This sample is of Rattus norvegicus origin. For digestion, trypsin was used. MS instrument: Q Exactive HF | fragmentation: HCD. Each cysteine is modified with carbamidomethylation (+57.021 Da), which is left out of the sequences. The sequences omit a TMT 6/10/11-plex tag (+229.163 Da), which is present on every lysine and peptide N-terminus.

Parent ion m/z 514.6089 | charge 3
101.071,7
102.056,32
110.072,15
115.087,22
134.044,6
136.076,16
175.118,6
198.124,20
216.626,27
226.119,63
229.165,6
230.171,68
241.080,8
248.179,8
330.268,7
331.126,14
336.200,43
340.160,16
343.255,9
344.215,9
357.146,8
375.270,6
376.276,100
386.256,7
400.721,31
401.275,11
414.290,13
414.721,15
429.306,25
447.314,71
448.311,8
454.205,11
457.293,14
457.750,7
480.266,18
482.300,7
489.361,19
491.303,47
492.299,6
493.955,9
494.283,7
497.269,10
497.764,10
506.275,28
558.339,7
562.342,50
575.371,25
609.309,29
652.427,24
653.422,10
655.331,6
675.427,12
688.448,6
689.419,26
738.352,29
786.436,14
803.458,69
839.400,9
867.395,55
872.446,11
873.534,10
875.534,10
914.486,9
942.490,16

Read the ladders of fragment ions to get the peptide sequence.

The precursor, m/z 514.6089 with charge state 3+, has neutral mass 1540.805 Da.

y series, C-terminal residue first, counted from water plus a proton (19.018):
y1 134.044: +115.026 = D
y2 491.303: +357.259 = K(+229.16)
y3 562.342: +71.039 = A
y4 675.427: +113.085 = L/I
Final y -> MH+: 866.39 = a gap of unknown composition

The b series is read from the N-terminus and starts from a proton (1.007):
b2 480.266: +479.259 = perhaps S + Y, after taking off the terminal +229.16 (order unknown)
b3 609.309: +129.043 = E
b4 738.352: +129.043 = E
b5 867.395: +129.043 = E

Partial sequence: (479.259 Da)EEELAKD. Mass does not tell L from I, so L stands for either.

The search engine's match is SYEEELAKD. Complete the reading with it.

479.259 Da is [TMT6plex]-SY, whose residues add up to 479.258.
Peptide mass: 1540.803 Da (calculated).

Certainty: confident, 99%
Fragment ions: 102.056 = immonium E; 134.044 = y1; 136.076 = immonium Y; 230.171 = tag ion; 480.266 = b2; 491.303 = y2; 562.342 = y3; 609.309 = b3; 675.427 = y4; 738.352 = b4; 839.400 = a5; 867.395 = b5